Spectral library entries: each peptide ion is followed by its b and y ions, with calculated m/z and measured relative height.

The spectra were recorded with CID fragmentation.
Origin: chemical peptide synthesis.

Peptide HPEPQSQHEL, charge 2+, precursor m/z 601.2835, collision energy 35
235.119:290 (b2)
364.162:50 (b3)
398.203:130 (y3)
402.685:20 (b7^2)
419.706:100 (y7^2)
471.215:300 (b8^2)
532.754:799 (y9^2)
535.736:999 (b9^2)
589.273:20 (b5)
613.294:40 (y5)
676.305:20 (b6)
804.363:170 (b7)
838.405:500 (y7)
941.422:70 (b8)
967.448:170 (y8)
1064.501:140 (y9)

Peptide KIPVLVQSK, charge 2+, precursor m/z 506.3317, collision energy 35
242.186:130 (b2)
385.742:200 (y7^2)
442.284:90 (y8^2)
461.272:20 (y4)
574.356:30 (y5)
673.424:10 (y6)
770.477:999 (y7)
883.561:120 (y8)

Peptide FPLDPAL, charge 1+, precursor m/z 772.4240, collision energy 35
245.128:30 (b2)
300.192:150 (y3)
358.213:30 (b3)
415.219:60 (y4)
473.239:999 (b4)
528.303:40 (y5)
570.292:60 (b5)
625.356:120 (y6)
641.329:350 (b6)

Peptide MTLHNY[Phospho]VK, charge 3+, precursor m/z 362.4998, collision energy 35
147.113:30 (y1)
233.095:60 (b2)
242.123:30 (b4^2)
246.181:10 (y2)
299.144:20 (b5^2)
302.131:30 (y4^2)
346.180:10 (b3)
370.660:120 (y5^2)
420.659:20 (b6^2)
427.202:300 (y6^2)
470.193:10 (b7^2)
477.726:999 (y7^2)
483.238:170 (b4)
489.211:30 (y3)
603.254:30 (y4)

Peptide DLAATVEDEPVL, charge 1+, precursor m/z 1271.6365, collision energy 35
457.266:24 (y4)
472.240:24 (b5)
571.309:73 (b6)
572.293:24 (y5)
700.351:122 (b7)
701.335:171 (y6)
800.404:73 (y7)
815.378:219 (b8)
901.451:49 (y8)
944.421:999 (b9)
972.488:37 (y9)
1041.474:73 (b10)
1043.526:73 (y10)
1140.542:560 (b11)
1156.610:12 (y11)